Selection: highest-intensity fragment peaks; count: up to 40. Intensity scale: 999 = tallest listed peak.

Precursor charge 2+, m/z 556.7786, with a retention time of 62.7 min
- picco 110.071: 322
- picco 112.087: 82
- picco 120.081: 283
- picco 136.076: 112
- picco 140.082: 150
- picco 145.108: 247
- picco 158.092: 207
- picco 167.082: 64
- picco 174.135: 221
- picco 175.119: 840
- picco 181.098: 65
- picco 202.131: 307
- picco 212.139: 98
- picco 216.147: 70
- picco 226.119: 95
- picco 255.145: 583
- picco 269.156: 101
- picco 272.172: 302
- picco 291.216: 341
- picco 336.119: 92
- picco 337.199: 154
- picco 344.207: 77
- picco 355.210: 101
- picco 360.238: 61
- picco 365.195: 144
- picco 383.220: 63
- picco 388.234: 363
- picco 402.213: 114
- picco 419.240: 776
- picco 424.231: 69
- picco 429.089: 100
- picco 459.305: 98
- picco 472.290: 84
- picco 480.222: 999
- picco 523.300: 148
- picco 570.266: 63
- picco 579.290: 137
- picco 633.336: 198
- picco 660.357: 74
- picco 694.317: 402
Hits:
1. (itraq4)-GYDVDFPR | confident, 99%
Mods: an iTRAQ 4-plex tag on the N-terminus | Error: +0.6 ppm | Explained intensity: 69% | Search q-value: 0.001
Assigned peaks:
mz,ion
112.087,imm R-NH3
120.081,imm F
136.076,imm Y
145.108,tag ion
158.092,y1-NH3
174.135,a1
175.119,y1
202.131,b1
255.145,y2-NH3
272.172,y2
337.199,a2
365.195,b2
402.213,y3-NH3
419.240,y3
480.222,b3
579.290,b4
633.336,y5
694.317,b5

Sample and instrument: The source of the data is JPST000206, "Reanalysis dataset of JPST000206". This one is from Homo sapiens. Quantitative phosphoproteomics comparing a metastatic clone of the colorectal cancer cell line HCT116 with its non-metastatic parent clone. Conditions of this sample: strain: HCT116; material: cells; extract: IMAC phosphopeptide enrichment; itraq mix: metastatic clone (116, 117) and non-metastatic parent clone (114, 115). Cleaved with trypsin. Instrument | LTQ Orbitrap Velos.